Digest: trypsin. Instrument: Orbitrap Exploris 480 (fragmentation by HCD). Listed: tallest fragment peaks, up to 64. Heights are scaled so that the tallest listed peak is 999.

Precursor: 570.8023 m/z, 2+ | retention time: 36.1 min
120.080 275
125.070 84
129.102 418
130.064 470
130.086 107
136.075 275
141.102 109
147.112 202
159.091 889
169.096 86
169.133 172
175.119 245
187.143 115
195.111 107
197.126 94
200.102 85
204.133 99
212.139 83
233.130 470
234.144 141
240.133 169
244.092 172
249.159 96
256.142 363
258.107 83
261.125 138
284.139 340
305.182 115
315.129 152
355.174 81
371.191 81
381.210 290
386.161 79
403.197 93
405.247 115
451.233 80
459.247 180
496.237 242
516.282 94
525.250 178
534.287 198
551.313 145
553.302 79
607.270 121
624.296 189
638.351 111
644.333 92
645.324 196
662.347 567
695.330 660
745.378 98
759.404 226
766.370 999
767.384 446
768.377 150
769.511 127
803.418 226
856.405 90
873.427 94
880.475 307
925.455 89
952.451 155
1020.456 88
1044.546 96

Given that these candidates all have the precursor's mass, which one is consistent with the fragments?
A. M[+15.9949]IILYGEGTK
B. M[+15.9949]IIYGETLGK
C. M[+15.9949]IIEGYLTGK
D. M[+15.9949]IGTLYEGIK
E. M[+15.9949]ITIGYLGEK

The peptide is M[+15.9949]IIEGYLTGK (C). Per candidate, the matched b and y ions number 5 for A, 5 for B, 7 for C, 4 for D and 4 for E.

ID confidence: 0.99
Ion assignments:
129.102 y1-H2O
130.086 y1-NH3
136.075 immonium Y
147.112 y1
197.126 b2-CH4SO
204.133 y2
233.130 a2
261.125 b2
305.182 y3
638.351 y6
767.384 y7
880.475 y8